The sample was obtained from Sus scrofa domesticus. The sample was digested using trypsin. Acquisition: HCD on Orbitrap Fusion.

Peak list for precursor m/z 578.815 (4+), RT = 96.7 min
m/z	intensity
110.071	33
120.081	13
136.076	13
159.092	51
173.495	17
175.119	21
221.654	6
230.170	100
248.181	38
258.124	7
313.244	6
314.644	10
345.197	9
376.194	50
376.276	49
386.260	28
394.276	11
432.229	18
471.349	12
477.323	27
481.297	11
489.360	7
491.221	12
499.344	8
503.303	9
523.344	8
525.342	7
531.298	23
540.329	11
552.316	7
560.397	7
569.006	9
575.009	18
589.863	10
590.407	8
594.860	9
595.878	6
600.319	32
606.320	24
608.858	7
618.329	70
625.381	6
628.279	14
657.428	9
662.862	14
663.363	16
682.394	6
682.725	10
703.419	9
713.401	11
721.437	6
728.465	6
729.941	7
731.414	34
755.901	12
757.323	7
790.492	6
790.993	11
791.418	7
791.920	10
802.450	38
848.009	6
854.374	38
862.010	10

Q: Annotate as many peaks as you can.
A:
- 175.119: y1+
- 376.194: y4+
- 491.221: y5+
- 628.279: y6+
- 314.644: y6++
- 757.323: y7+
- 854.374: y8+
- 606.320: y9++
- 662.862: y10++
- 755.901: y11++
- 791.418: y12++
- 345.197: b1+
- 432.229: b2+
- 531.298: b3+
- 618.329: b4+
- 731.414: b5+
- 802.450: b6+
- 729.941: b9++
- 600.319: b4-H2O+
- 713.401: b5-H2O+
- 503.303: a3+
- 703.419: a5+
- 258.124: AW internal
- 471.349: LK[TMT6plex] internal
- 657.428: WLK[TMT6plex] internal
- 728.465: AWLK[TMT6plex] internal
- 110.071: imm(H)
- 159.092: imm(W)
- 230.170: cleaved tag
- 663.363: y10++ isotope
- 791.920: y12++ isotope

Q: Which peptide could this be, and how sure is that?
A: [TMT6plex]-DSVSLAWLK[TMT6plex]PEHDGGSR
Match probability: 0.99
Lower-ranked matches: none

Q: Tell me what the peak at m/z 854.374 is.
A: m/z 854.374 is due to y8+, that is, the last 8 residues (PEHDGGSR), charge 1+.

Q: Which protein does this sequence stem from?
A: Titin (A0A480SN35), residues 21164 to 21180; the same sequence is also encoded elsewhere (other genes: 18).

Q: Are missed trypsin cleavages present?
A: It has none.